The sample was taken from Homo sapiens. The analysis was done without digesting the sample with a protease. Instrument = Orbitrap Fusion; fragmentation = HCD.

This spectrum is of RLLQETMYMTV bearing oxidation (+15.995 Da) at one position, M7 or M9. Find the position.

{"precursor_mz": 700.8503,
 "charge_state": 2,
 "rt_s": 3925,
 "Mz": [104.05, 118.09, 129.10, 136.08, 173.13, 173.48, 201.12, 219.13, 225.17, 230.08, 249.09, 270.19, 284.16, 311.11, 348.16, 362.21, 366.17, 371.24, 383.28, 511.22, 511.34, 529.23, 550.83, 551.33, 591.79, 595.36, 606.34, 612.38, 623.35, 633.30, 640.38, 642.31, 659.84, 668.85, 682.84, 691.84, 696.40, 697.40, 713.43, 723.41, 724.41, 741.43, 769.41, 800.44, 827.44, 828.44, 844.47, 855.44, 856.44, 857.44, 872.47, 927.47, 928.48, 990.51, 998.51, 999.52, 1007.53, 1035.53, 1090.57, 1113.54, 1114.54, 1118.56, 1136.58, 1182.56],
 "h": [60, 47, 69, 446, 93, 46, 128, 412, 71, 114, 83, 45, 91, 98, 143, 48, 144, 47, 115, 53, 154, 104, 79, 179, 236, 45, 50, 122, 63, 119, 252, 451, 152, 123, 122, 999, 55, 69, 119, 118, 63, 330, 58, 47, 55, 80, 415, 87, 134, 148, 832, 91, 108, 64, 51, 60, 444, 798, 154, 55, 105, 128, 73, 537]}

Looking at y3 at 366.17, b7 at 872.47 and b8 at 1035.53, the match is with M9, not with M7. Answer: M9 (RLLQETMYM[Oxidation]TV).

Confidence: 0.99
Marked peaks: {"imm M": 104.05, "y1": 118.09, "imm Y": 136.08, "y2-H2O": 201.12, "y2": 219.13, "int(M[Oxidation]T)": 249.09, "b2": 270.19, "int(YM[Oxidation])": 311.11, "y3-H2O": 348.16, "b6-H2O^2": 362.21, "y3": 366.17, "b3": 383.28, "y4-H2O": 511.22, "b4": 511.34, "y4": 529.23, "b9^2": 591.79, "a5": 612.38, "b5-NH3": 623.35, "b10-H2O^2": 633.30, "b5": 640.38, "b10^2": 642.31, "p-CH4SO^2": 668.85, "p-H2O^2": 691.84, "a6": 713.43, "b6-H2O": 723.41, "b6-NH3": 724.41, "b6": 741.43, "a7": 844.47, "b7-NH3": 855.44, "b7": 872.47, "a8": 1007.53, "b8": 1035.53, "b9-CH4SO": 1118.56, "b9": 1182.56}